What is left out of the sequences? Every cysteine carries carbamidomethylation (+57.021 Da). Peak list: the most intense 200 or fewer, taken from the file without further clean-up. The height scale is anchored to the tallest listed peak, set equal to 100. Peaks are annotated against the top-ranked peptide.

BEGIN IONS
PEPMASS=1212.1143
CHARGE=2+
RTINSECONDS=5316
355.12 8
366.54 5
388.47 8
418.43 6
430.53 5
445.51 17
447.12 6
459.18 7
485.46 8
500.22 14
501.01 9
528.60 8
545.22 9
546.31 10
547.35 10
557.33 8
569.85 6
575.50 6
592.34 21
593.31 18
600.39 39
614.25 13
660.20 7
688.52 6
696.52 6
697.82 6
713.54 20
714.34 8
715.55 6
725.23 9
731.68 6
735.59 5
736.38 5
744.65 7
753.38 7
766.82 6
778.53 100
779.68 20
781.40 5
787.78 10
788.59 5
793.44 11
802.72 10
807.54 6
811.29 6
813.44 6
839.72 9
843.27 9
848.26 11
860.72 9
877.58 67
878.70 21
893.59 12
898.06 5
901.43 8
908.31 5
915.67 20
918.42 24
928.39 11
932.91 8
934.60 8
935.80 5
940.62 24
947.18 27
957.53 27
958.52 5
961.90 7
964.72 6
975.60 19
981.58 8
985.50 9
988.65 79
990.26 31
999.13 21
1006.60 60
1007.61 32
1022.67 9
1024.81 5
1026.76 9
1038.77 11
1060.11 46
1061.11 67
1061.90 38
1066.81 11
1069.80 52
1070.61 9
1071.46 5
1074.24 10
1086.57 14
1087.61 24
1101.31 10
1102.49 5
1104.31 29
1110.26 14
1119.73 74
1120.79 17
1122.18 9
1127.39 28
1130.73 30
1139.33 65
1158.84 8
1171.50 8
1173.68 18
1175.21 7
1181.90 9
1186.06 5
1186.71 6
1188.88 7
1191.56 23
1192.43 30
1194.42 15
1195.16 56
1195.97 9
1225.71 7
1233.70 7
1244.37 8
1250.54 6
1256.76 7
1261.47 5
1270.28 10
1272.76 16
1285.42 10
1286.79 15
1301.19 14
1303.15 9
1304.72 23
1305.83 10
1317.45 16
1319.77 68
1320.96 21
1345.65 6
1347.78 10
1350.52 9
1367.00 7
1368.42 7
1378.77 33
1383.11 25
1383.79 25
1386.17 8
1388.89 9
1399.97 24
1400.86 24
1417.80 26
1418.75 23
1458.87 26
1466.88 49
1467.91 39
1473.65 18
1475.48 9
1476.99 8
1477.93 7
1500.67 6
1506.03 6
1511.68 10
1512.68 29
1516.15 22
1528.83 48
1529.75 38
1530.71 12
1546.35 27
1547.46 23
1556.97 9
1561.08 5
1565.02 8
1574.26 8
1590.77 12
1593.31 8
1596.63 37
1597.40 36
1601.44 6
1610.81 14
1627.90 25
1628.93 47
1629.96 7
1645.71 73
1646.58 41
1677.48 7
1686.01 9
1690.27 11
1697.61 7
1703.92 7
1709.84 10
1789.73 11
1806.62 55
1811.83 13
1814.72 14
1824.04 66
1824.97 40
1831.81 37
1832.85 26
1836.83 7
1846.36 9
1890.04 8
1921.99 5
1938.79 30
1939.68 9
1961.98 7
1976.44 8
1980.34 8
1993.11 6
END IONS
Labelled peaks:
592.34,y5
778.53,y7
877.58,y8
1006.60,y9
1119.73,y10
1319.77,y12
1466.88,y13
1709.84,y15
1824.04,y16
1069.80,y19++
485.46,b5
600.39,b6
957.53,b9
1191.56,b11
1304.72,b12
1417.80,b13
1831.81,b17
990.26,b18++
1139.33,b21++
575.50,y5-NH3
1921.99,y17-NH3
1993.11,y18-NH3
696.52,b7-H2O
1086.57,b10-H2O
1087.61,b10-NH3
1173.68,b11-H2O
1528.83,b14-H2O
1627.90,b15-H2O
1961.98,b18-NH3
779.68,y7 M+1
878.70,y8 M+1
958.52,b9 M+1
1007.61,y9 M+1
1120.79,y10 M+1
1305.83,b12 M+1
1320.96,y12 M+1
1418.75,b13 M+1
1467.91,y13 M+1
1529.75,b14-H2O M+1
1824.97,y16 M+1
1832.85,b17 M+1
Leading candidate: AVDKADNNEFSLLEVGEFLNAK
How sure: 50%
Runners-up: AVDKADNNEFSLIEVGEFLNAK, probability 50%

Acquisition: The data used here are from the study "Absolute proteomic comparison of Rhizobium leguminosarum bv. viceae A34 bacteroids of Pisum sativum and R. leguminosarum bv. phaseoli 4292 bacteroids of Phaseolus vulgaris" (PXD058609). Bacteroid proteomes of near isogenic Rhizobium leguminosarum strains were compared between pea nodules (bv. viciae A34) and common bean nodules (bv. phaseoli 4292). Absolute protein abundance was measured with a Hi3 spike-in standard, using three biological replicates each run three times. Bacteroids purified from nodules, proteins acetone-precipitated, reduced, alkylated, digested with trypsin/Lys-C, spiked with Hi3 Phos B standard; nanoACQUITY UPLC 100 min gradient, LTQ-Orbitrap. Recorded for this sample: material: root nodule bacteroids. Proteolysis was carried out with trypsin. The measurements used LTQ Orbitrap as the mass spectrometer and CID for fragmentation. Fragment tolerance: 0.5 m/z.